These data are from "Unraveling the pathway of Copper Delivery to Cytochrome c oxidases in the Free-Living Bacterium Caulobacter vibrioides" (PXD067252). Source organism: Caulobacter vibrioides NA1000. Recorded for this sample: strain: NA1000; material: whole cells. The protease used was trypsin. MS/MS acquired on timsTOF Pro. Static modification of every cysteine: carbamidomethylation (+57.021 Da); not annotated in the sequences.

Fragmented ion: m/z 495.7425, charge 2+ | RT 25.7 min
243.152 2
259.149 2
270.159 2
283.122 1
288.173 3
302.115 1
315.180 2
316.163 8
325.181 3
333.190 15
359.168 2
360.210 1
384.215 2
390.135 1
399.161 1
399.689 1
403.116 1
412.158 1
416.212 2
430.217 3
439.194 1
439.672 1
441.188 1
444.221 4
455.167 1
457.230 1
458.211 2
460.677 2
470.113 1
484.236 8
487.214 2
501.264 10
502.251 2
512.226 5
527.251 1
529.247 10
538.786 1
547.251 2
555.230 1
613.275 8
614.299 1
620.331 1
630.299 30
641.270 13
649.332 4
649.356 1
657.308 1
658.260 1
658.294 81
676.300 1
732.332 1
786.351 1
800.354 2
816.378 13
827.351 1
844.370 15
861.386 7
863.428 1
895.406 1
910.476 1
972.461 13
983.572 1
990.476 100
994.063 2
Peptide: RDWAEWK, probability 95%
Modified residues: none; Chemical formula: C46H63N13O12; Precursor error: -1.5 ppm; Explained intensity: 73%; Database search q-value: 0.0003; Protein: DNA topoisomerase 4 subunit A (parC, O54478); Location: 727-733; Neutral mass: 989.470 Da; Order not fixed by the main ion series: R1-W3
Assignments:
990.476,prec
658.294,b5
630.299,a5
333.190,y2
844.370,b6
816.378,a6
641.270,b5-NH3
529.247,b4
316.163,y2-NH3
512.226,b4-NH3
444.221,y3-H2O
430.217,a3
458.211,b3
315.180,y2-H2O
827.351,b6-NH3
441.188,b3-NH3